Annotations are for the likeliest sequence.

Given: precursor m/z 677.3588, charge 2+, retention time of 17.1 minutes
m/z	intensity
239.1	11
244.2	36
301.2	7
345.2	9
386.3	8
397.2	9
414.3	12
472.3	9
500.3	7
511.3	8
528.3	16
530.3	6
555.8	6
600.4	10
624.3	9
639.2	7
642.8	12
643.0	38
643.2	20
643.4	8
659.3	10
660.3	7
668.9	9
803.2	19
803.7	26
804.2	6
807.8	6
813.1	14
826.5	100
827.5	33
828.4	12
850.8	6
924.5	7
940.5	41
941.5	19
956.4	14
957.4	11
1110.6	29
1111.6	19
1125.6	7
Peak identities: y2 +PQ = 244.2 | y3 +T = 345.2 | y5 +RV = 600.4 | y7 +PE = 826.5 | y8 +N = 940.5 | b3 +VSN = 301.2 | b4 +L = 414.3 | b5 +N = 528.3 | b10 = 1110.6 | b10++ = 555.8 | b4-NH3 = 397.2 | b5-NH3 = 511.3 | a4 = 386.3 | a5 = 500.3 | y7 isotope = 827.5 | y8 isotope = 941.5 | b10 isotope = 1111.6
Leading candidate: VSNLNPERVTPQ
Confidence: 99%
Not ruled out: none
Modifications: none
Chemical formula: C57H96N18O20
Precursor mass error: -1.3 ppm
Matched intensity: 58%
Cleavages seen: 6 of 11
Protein: Polypyrimidine tract-binding protein 1 (PTBP1, P26599)
Protein positions: 367-378
Protein's organism: Homo sapiens
Measured neutral mass: 1352.703 Da
Cleavage: one end was not made by the enzyme

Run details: Taxonomy: Homo sapiens. Retina homogenised, reduced/alkylated, in-solution digestion with trypsin, chymotrypsin or LysC+AspN; Evosep One C18 (30 samples/day), timsTOF Pro 2, positive mode dda-PASEF. Sample conditions: material: neural retina; clinical group: healthy (no visual impairment). The protease here was chymotrypsin. Instrument | timsTOF Pro 2. Fragment tolerance: 0.5 m/z.